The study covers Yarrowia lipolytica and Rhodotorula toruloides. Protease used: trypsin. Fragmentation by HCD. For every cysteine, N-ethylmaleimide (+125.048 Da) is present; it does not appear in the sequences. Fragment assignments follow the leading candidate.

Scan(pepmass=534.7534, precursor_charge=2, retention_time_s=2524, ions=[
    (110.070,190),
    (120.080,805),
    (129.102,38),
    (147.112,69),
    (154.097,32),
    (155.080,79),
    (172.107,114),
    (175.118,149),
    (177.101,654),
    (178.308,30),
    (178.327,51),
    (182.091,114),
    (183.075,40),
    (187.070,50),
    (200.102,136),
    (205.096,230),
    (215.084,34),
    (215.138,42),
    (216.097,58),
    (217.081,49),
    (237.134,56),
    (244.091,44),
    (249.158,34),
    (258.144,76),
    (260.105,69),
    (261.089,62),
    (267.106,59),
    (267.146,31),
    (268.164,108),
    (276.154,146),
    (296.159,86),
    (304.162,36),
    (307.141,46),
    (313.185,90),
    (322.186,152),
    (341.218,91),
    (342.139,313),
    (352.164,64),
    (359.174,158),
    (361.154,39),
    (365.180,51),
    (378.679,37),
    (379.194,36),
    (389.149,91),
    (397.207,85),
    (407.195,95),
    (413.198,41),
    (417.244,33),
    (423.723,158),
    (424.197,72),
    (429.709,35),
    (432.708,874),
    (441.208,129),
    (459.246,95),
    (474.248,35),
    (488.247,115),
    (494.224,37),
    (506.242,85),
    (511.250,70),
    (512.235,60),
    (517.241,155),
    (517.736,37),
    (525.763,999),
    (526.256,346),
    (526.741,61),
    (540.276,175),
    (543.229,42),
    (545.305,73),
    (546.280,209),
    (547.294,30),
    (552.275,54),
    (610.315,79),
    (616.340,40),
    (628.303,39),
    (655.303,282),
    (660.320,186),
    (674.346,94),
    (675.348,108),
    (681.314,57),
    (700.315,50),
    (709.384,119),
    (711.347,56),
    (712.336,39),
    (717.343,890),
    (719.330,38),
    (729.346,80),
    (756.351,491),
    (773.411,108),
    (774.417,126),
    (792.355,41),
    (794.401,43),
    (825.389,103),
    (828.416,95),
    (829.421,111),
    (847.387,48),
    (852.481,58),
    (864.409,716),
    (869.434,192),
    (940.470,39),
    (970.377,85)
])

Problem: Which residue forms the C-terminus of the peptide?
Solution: R = arginine.

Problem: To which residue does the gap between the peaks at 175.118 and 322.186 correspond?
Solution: The peaks are 147.068 apart, matching phenylalanine (F) with residue mass 147.068.

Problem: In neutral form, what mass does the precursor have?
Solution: 1067.492 Da, i.e. (m/z − 1.00728) × 2.

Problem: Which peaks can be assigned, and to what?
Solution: 175.12 [y1 +R]; 322.19 [y2 +F]; 459.25 [y3 +H]; 546.28 [y4 +S]; 660.32 [y5 +N]; 717.34 [y6 +G]; 359.17 [y6 2+]; 864.41 [y7 +F]; 432.71 [y7 2+]; 506.24 [y8 2+ +F]; 205.10 [b2 +GF]; 352.16 [b3 +F]; 700.32 [y6-NH3]; 847.39 [y7-NH3]; 424.20 [y7-NH3 2+]; 177.10 [a2]; 110.07 [H immonium]; 120.08 [F immonium]

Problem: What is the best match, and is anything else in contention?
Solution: GFFGNSHFR
Certainty: 99%
Probably co-isolated: QAITDVVHEG, 2+, precursor 534.77. Ions: 200.10 [b2]; 313.19 [b3]; 342.14 [y3]; 441.21 [y4]; 540.28 [y5]; 655.30 [y6]; 756.35 [y7]; 869.43 [y8]; 940.47 [y9]